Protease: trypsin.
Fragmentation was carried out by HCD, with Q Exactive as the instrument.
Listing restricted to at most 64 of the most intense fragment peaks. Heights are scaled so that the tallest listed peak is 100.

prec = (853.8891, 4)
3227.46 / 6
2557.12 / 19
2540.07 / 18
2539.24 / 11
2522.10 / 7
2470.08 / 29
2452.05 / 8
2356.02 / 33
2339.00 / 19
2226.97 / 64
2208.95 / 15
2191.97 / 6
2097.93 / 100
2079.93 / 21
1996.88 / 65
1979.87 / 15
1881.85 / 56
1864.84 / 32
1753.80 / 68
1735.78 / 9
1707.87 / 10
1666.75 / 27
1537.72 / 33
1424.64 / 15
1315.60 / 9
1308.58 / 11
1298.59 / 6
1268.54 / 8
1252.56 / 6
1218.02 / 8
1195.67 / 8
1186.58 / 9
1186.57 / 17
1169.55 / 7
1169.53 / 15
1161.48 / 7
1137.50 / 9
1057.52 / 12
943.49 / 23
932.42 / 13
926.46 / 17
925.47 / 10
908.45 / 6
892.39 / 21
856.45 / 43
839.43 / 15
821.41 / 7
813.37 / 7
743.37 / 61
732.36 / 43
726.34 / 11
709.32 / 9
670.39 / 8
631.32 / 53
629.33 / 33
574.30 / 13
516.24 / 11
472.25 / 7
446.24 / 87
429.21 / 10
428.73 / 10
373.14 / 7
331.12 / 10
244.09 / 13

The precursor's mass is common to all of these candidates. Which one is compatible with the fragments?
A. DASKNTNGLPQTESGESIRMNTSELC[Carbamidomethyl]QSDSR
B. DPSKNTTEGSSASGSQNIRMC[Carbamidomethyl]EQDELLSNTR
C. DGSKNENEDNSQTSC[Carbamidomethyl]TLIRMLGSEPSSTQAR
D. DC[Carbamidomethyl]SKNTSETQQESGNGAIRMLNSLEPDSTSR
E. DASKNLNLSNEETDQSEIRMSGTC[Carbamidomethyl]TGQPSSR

Answer: E
Matched b and y ions: 2 for A, 1 for B, 0 for C, 1 for D and 27 for E.

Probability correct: 0.99
Assignments:
244.09 → internal NE
331.12 → internal SNE
373.14 → internal NEE
428.73 → b8 2+
429.21 → y4-NH3
446.24 → y4
472.25 → b9 2+
516.24 → b5
574.30 → y5
629.33 → b6
631.32 → y6
726.34 → b7-NH3
732.36 → y7
743.37 → b7
839.43 → b8-NH3
856.45 → b8
892.39 → y8
925.47 → b9-H2O
926.46 → b9-NH3
932.42 → y17-H2O 2+
943.49 → b9
1057.52 → b10
1137.50 → y11
1169.55 → b11-NH3
1186.57 → b11
1252.56 → b23-NH3 2+
1268.54 → y12
1298.59 → b12-NH3
1315.60 → b12
1424.64 → y13
1537.72 → y14
1666.75 → y15
1735.78 → y16-H2O
1753.80 → y16
1864.84 → y17-NH3
1881.85 → y17
1979.87 → y18-NH3
1996.88 → y18
2079.93 → y19-H2O
2097.93 → y19
2208.95 → y20-H2O
2226.97 → y20
2339.00 → y21-NH3
2356.02 → y21
2452.05 → y22-H2O
2470.08 → y22
2540.07 → y23-NH3